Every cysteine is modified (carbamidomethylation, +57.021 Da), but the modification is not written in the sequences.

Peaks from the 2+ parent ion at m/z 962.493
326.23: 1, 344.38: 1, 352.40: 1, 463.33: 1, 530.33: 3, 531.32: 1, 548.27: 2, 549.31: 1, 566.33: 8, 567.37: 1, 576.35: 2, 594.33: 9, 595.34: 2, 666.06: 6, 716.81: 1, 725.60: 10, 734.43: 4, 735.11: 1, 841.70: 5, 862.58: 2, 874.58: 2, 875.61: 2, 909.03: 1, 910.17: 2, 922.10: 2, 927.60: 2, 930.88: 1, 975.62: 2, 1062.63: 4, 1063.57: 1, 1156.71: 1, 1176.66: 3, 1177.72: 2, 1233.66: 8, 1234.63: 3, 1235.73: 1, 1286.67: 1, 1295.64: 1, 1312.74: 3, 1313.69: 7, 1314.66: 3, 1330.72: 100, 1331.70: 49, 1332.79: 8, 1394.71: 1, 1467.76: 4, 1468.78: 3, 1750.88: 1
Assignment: LETLHPGNSTTNEILER, 99%
Calculated monoisotopic mass: 1922.9698 Da
Bond coverage: 7 of 16
Stretches of unproven order: L1-E2, T3-L4, S9-E13, I14-R17
Peak annotations: b3-H2O+ at 326.23, y4+ at 530.33, y4+ iso1 at 531.32, a5+ at 566.33, b5-H2O+ at 576.35, b5+ at 594.33, b5+ iso1 at 595.34, y12++ at 666.06, y13-H2O++ at 725.60, y13++ at 734.43, y15++ at 841.70, y9+ at 1062.63, y9+ iso1 at 1063.57, y10+ at 1176.66, y10+ iso1 at 1177.72, y11+ at 1233.66, y11+ iso1 at 1234.63, y12-H2O+ at 1312.74, y12-NH3+ at 1313.69, y12-NH3+ iso1 at 1314.66, y12+ at 1330.72, y12+ iso1 at 1331.70, b13+ at 1394.71, y13+ at 1467.76, y13+ iso1 at 1468.78

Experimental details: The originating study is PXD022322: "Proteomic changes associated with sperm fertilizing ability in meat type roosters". Sample: Gallus gallus. Sample conditions: material: spermatozoa. Digestion was done with trypsin. MS/MS acquired on LTQ Orbitrap Velos. Fragment tolerance: 0.5 m/z.